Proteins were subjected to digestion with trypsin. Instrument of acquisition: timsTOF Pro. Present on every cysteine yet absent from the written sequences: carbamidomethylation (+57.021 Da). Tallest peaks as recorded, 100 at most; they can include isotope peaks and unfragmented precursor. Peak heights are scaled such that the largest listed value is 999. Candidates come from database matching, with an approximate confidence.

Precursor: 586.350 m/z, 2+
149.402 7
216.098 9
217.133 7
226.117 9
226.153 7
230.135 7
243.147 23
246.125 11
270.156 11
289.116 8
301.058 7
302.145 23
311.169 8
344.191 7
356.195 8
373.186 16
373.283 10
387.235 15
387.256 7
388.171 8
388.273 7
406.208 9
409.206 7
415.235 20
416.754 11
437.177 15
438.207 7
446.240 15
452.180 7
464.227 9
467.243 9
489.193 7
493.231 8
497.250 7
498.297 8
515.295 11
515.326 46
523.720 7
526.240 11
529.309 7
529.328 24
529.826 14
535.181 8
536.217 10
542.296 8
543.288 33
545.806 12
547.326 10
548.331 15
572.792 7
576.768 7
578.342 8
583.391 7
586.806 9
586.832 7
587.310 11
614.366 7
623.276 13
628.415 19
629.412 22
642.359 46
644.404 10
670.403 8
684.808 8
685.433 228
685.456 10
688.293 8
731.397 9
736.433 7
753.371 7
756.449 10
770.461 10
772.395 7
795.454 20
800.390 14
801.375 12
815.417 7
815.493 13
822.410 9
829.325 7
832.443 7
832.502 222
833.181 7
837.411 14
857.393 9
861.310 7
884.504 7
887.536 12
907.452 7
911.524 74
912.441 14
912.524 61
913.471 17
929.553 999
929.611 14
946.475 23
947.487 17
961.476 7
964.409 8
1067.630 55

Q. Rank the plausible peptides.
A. NKPFGIQVIR (confidence 99%)

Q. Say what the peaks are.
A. [(226.117, "b2-17"), (226.153, "internal-KP"), (243.147, "b2"), (415.235, "internal-PFGI"), (416.754, "y7^2"), (446.240, "internal-FGIQ"), (498.297, "y4-17"), (515.326, "y4"), (529.328, "y9^2"), (529.826, "y9^2 isotope"), (543.288, "internal-PFGIQ"), (628.415, "y5"), (642.359, "internal-PFGIQV"), (685.433, "y6"), (832.502, "y7"), (884.504, "b8"), (929.553, "y8")]

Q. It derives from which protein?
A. alpha-glucosidase (LOC113068422, A0A6P6MKX0, Carassius auratus), residues 1046 to 1055; the same sequence is also encoded elsewhere (other genes: 11).